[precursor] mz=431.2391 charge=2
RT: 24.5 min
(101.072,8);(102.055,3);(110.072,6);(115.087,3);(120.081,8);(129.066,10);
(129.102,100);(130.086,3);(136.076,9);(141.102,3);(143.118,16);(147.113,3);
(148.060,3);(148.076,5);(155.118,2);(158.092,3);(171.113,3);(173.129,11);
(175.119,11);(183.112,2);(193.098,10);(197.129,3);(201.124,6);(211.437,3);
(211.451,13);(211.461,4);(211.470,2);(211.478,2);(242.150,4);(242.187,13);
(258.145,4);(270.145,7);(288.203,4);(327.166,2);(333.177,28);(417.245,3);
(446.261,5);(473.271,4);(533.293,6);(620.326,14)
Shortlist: {"AGLSSLKGE": "99%"}
Calculated monoisotopic mass: 860.4603 Da
Error: +3.8 ppm
Explained intensity: 24%
Cleavages seen: 6 of 8
Precursor neutral mass: 860.464 Da
Order not shown by the fragments: A1-G2, K7-G8
Peaks accounted for: 101.072 a2 | 102.055 immonium E | 129.066 b2 | 148.060 y1 | 242.150 b3 | 258.145 y5-H2O++ | 333.177 y3 | 446.261 y4 | 533.293 y5 | 620.326 y6

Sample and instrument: Sample origin: Macrostomum lignano. Recorded for this sample: strain: DV1. Protein digestion was performed with trypsin. Spectra were recorded on Q Exactive using HCD fragmentation.